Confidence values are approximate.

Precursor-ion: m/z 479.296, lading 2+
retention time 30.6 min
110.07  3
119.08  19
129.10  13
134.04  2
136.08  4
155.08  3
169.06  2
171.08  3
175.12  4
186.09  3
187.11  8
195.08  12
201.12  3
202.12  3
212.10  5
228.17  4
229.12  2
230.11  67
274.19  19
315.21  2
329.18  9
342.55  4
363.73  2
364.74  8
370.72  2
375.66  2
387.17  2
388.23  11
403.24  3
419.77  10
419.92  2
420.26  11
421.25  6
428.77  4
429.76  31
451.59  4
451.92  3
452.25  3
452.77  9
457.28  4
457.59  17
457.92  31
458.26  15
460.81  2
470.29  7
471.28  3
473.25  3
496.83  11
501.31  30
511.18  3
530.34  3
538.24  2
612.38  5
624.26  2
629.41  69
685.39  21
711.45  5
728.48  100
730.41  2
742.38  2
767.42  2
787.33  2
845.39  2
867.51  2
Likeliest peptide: TQVKLRNV (75%); or TQVKIRNV (25%)
The sequence fits with Ile and with Leu.
Ion assignments for the first candidate: 202.12 = a2+ | 212.10 = b2-H2O+ | 228.17 = int VK | 230.11 = b2+ | 315.21 = y5++ | 329.18 = b3+ | 363.73 = b6++ | 364.74 = y6++ | 388.23 = y3+ | 420.26 = y7-NH3++ | 428.77 = y7++ | 470.29 = p-H2O++ | 501.31 = y4+ | 612.38 = y5-NH3+ | 629.41 = y5+ | 711.45 = y6-NH3+ | 728.48 = y6+

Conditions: The sample was obtained from Homo sapiens. Recorded for this sample: extract: HLA-I bound peptides (immunoprecipitation). Measurement was carried out with no protease digestion. Instrument: Orbitrap Fusion Lumos; fragmentation: HCD.